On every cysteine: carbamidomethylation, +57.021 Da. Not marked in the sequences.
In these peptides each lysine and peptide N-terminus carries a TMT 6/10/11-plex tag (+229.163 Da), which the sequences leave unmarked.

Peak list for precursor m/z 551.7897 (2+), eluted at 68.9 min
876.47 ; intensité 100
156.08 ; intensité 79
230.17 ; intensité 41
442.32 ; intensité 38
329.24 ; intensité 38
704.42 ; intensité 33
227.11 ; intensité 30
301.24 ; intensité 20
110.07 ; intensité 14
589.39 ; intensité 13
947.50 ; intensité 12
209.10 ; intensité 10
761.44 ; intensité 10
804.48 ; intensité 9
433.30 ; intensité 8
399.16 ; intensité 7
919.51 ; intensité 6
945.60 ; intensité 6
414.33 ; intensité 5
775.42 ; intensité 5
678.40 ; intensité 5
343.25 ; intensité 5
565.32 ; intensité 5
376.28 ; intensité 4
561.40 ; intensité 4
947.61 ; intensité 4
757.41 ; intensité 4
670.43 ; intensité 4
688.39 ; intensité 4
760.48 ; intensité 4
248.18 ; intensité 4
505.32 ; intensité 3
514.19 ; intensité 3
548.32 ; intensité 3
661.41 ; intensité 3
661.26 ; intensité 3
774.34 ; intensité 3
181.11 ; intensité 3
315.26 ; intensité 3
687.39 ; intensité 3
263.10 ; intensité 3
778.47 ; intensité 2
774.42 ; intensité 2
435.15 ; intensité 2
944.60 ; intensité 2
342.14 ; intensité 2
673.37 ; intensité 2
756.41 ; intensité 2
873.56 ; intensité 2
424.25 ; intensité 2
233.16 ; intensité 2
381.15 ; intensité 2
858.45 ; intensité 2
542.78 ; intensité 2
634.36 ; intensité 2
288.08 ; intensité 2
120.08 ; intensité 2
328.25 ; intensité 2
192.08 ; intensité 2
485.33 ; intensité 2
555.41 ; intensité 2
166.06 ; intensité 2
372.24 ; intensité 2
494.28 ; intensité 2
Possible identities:
#1 VLFDGDAH | almost certain, 99%
Modifications: only the fixed ones
Error: -0.8 ppm
Intensity explained: 80%
Cleavages seen: 7 of 7
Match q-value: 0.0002
Precursor neutral mass: 1101.565 Da
Specificity: one end was not made by the enzyme
Ion assignments:
| m/z | ion |
|---|---|
| 110.07 | imm(H) |
| 120.08 | imm(F) |
| 156.08 | y1+ |
| 209.10 | y2-H2O+ |
| 227.11 | y2+ |
| 230.17 | intact tag |
| 263.10 | int FD |
| 288.08 | int DGD |
| 301.24 | a1+ |
| 329.24 | b1+ |
| 342.14 | y3+ |
| 381.15 | y4-H2O+ |
| 399.16 | y4+ |
| 414.33 | a2+ |
| 435.15 | int FDGD |
| 442.32 | b2+ |
| 514.19 | y5+ |
| 542.78 | parent-H2O++ |
| 561.40 | a3+ |
| 589.39 | b3+ |
| 661.26 | y6+ |
| 704.42 | b4+ |
| 761.44 | b5+ |
| 774.34 | y7+ |
| 858.45 | b6-H2O+ |
| 876.47 | b6+ |
| 919.51 | a7+ |
| 947.50 | b7+ |

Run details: The sample is from Mus musculus. Experimental condition: material: jejunal tissue. The protease here was trypsin. For these measurements the instrument was Orbitrap Fusion Lumos and fragmentation was done by HCD.